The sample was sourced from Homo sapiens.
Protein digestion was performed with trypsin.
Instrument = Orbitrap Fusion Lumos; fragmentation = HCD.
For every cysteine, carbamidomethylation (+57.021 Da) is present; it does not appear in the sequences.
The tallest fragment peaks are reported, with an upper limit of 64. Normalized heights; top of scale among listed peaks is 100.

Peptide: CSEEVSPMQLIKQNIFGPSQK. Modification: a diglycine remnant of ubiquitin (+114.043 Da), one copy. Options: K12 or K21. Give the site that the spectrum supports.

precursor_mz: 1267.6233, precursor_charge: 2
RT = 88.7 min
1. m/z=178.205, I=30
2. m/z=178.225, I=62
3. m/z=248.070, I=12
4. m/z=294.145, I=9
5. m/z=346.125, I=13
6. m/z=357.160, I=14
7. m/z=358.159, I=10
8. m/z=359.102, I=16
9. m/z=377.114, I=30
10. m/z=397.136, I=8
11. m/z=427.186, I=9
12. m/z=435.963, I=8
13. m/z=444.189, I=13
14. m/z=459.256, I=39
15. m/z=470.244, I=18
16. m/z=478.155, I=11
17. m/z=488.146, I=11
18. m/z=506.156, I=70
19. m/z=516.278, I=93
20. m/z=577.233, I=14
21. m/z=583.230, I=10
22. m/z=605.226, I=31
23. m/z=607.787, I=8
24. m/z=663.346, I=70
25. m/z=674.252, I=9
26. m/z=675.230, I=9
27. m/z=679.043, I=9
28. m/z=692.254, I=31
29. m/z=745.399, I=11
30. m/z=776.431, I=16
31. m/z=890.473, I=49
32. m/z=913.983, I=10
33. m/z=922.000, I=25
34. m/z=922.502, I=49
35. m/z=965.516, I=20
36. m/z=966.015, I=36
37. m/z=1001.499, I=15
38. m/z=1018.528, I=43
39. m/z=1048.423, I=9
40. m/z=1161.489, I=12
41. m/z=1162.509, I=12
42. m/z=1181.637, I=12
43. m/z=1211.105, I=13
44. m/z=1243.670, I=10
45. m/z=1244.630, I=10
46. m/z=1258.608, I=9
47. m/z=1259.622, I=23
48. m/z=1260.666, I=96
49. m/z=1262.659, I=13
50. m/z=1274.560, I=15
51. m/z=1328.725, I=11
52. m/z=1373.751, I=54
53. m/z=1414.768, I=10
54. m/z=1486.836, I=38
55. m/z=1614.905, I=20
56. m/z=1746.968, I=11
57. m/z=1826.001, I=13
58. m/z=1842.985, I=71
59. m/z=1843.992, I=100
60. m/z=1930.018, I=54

Evidence: y5 at 516.278, y6 at 663.346 and y9 at 1018.528. Fits K12. Does not fit K21. The location is K12: CSEEVSPMQLIK(+114.04)QNIFGPSQK.

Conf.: secure, 99%
Peak identities:
mz,ion
248.070,b2
346.125,internal SEE
357.160,internal PMQ
358.159,internal EEV
359.102,b3-H2O
377.114,b3
444.189,internal SPMQ
459.256,y4
470.244,internal PMQL
488.146,b4-H2O
506.156,b4
516.278,y5
577.233,a5
605.226,b5
663.346,y6
674.252,b6-H2O
692.254,b6
776.431,y7
890.473,y8
922.000,y15²⁺
922.502,y15²⁺+i
965.516,y16²⁺
966.015,y16²⁺+i
1001.499,y9-NH3
1018.528,y9
1161.489,b10
1258.608,precursor-H2O²⁺
1260.666,y10
1274.560,b11
1373.751,y11
1486.836,y12
1614.905,y13
1842.985,y15
1843.992,y15+i
1930.018,y16